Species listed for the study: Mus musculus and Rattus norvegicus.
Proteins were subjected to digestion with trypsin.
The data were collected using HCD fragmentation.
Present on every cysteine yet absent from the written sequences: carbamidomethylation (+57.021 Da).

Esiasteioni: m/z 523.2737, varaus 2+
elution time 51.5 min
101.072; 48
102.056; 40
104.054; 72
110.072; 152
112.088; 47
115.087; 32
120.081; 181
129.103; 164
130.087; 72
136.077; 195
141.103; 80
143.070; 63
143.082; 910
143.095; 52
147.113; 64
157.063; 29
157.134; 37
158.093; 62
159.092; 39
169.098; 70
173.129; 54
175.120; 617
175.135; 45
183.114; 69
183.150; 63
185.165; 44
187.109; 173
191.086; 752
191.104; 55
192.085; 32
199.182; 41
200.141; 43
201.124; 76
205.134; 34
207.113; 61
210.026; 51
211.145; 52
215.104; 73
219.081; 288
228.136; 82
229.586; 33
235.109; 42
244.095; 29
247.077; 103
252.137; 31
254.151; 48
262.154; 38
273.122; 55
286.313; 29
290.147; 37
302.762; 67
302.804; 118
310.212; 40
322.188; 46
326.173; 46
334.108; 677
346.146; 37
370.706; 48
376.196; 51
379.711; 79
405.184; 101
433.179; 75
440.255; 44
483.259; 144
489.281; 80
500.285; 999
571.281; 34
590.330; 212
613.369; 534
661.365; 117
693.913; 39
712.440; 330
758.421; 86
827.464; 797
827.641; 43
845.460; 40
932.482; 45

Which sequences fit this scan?
SMDVLPLDR
Assignment confidence: very high

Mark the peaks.
y1 = 175.12 | y2 = 290.15 | y4 = 500.29 | y5 = 613.37 | y6 = 712.44 | y7 = 827.46 | b2 = 219.08 | b3 = 334.11 | b4 = 433.18 | y1-NH3 = 158.09 | y2-NH3 = 273.12 | y4-NH3 = 483.26 | a2 = 191.09 | a4 = 405.18 | internal LP-CO = 183.15 | internal DV-CO = 187.11 | internal LP = 211.15 | internal DV = 215.10 | internal MD = 247.08 | internal VLP = 310.21 | internal PLD = 326.17 | internal MDV = 346.15 | immonium M = 104.05 | immonium R-NH3 = 112.09

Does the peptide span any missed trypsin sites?
Missed cleavages: none.

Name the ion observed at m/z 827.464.
The m/z 827.464 peak is y7, meaning the last 7 residues (DVLPLDR), charge 1+.